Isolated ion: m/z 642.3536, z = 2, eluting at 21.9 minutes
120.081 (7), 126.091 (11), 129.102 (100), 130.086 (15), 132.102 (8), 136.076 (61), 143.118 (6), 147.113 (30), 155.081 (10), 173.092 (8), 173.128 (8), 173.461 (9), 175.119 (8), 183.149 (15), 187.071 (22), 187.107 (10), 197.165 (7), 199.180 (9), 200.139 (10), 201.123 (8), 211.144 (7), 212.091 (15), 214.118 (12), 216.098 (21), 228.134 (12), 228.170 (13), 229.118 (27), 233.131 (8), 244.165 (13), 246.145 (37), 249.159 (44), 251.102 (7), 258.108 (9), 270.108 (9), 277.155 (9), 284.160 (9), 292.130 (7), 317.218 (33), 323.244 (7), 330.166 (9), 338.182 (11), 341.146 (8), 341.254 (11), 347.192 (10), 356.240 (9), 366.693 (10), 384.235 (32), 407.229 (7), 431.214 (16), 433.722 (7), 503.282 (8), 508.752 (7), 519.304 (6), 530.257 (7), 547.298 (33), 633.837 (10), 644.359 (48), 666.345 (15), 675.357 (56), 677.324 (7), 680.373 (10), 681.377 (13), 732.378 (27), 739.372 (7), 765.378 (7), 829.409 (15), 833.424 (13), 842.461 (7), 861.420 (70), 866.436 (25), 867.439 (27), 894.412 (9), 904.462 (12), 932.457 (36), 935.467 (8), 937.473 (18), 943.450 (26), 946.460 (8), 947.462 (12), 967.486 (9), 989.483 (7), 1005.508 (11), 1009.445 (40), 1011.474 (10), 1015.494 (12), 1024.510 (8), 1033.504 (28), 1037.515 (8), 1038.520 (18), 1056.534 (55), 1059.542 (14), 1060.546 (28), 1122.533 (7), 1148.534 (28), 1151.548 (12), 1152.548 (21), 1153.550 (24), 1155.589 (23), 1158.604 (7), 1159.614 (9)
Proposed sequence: KVINYYADGIK
Assignment confidence: firm
Formula: C60H94N14O17; Calculated mass: 1282.6921 Da; Precursor error: +0.4 ppm; Matched intensity: 26%; Backbone bonds with an ion: 8 of 10; Precursor neutral mass: 1282.693 Da; Order not shown by the fragments: K1-V2, A7-D8
Fragment assignments: 147.113 y1; 317.218 y3; 503.282 y5; 666.345 y6; 829.409 y7; 943.450 y8; 1056.534 y9; 228.170 b2; 341.254 b3; 967.486 b8; 1024.510 b9; 129.102 y1-H2O; 130.086 y1-NH3; 1038.520 y9-H2O; 211.144 b2-NH3; 323.244 b3-H2O; 633.837 parent-NH3^2; 136.076 immonium Y

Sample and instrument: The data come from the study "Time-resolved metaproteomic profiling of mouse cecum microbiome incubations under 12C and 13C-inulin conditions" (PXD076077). The digestion used trypsin. Spectra from Orbitrap Fusion, fragmentation method HCD.